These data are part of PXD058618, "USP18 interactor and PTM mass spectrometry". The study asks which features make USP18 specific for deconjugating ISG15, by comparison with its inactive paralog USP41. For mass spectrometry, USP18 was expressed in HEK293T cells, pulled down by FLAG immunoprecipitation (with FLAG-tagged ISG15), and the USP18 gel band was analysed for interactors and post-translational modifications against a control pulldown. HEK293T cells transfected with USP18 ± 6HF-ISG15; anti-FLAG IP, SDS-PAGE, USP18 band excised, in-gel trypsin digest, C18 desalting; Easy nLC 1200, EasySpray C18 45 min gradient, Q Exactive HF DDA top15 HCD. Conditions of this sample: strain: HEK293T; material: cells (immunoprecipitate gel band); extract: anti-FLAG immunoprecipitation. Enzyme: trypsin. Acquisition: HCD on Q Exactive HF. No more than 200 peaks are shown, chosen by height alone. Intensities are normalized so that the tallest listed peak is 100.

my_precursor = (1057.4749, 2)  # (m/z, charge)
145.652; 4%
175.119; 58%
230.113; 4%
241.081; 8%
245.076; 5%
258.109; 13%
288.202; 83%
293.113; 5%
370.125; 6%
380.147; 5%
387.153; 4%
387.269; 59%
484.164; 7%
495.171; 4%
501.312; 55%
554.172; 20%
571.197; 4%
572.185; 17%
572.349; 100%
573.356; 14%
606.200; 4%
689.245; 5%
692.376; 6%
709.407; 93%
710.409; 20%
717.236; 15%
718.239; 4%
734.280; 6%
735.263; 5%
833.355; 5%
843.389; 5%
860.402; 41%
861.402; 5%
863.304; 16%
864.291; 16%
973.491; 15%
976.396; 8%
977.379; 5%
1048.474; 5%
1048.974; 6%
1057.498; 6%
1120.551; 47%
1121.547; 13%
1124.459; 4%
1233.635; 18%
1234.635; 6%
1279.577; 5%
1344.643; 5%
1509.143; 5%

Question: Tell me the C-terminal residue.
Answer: Arginine, i.e. R.

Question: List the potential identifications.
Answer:
#1 QEEDSYEIFIC[Trioxidation]HANVIR (90%)

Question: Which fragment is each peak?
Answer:
  175.119 y(1)
  230.113 a(2)
  241.081 b(2)-NH3
  245.076 int ED
  258.109 b(2)
  288.202 y(2)
  293.113 int YE
  370.125 b(3)-NH3
  387.153 b(3)
  387.269 y(3)
  484.164 b(4)-H2O
  495.171 int EDSY
  501.312 y(4)
  571.197 b(5)-H2O
  572.185 b(5)-NH3
  572.349 y(5)
  573.356 y(5) M+1
  692.376 y(6)-NH3
  709.407 y(6)
  710.409 y(6) M+1
  860.402 y(7)
  861.402 y(7) M+1
  863.304 b(7)-H2O
  864.291 b(7)-NH3
  973.491 y(8)
  976.396 b(8)-H2O
  977.379 b(8)-NH3
  1048.474 parent-H2O²⁺
  1048.974 parent-H2O²⁺ M+1
  1120.551 y(9)
  1121.547 y(9) M+1
  1233.635 y(10)
  1234.635 y(10) M+1